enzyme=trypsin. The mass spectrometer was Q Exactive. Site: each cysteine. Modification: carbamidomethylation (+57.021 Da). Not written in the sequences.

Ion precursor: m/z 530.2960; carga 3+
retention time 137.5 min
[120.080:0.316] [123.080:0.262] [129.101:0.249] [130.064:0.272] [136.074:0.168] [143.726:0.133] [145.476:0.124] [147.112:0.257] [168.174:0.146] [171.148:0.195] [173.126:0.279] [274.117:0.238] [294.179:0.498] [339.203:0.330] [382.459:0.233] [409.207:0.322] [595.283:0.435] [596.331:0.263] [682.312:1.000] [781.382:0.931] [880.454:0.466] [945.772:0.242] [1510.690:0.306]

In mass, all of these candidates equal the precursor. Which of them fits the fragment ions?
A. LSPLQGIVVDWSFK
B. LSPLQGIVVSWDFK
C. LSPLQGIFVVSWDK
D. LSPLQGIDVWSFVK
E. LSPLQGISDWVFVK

Answer: B (LSPLQGIVVSWDFK). The number of matched b and y ions is 6 for A, 8 for B, 3 for C, 3 for D and 3 for E.

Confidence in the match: 99%
Peak identities:
- Imm-F, 120.080
- y1-H2O, 129.101
- y1, 147.112
- a2, 173.126
- internal-SW, 274.117
- y2, 294.179
- internal-PLQ, 339.203
- y3, 409.207
- y4, 595.283
- b6, 596.331
- y5, 682.312
- y6, 781.382
- y7, 880.454